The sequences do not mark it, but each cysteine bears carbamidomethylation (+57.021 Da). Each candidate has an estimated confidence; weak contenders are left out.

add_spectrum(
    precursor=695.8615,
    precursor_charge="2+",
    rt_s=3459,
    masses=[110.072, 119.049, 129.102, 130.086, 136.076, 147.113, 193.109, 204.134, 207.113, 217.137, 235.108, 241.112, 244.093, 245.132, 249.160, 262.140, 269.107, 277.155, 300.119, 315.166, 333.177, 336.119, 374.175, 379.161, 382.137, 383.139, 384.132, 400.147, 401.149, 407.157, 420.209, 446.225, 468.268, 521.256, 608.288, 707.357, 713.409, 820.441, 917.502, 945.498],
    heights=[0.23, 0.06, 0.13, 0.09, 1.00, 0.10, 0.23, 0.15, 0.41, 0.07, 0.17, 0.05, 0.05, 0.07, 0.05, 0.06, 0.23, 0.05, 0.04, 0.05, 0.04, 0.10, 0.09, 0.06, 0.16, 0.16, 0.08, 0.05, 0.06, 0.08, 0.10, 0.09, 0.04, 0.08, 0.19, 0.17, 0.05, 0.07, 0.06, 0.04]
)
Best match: RPFNVVMTPSDK
Probability correct: 0.90
PTMs: none
Molecular formula: C61H99N17O18S
Intensity explained: 12%
Order not shown by the fragments: R1-V6, M7-T8, P9-S10
Fragment ions: 129.10 -> y1-H2O, 147.11 -> y1, 446.23 -> y4, 130.09 -> y1-NH3, 262.14 -> y2, 917.50 -> a8, 713.41 -> b6, 945.50 -> b8

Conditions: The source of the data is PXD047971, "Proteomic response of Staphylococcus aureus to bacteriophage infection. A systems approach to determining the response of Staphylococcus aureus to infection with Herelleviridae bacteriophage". The analysed material came from Staphylococcus aureus. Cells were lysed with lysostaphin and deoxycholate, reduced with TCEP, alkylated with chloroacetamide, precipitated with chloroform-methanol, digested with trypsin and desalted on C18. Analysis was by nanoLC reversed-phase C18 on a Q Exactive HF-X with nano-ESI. Sample conditions: strain: SA191REV (sequence type 239); material: cells; medium: LB. The protease used was trypsin.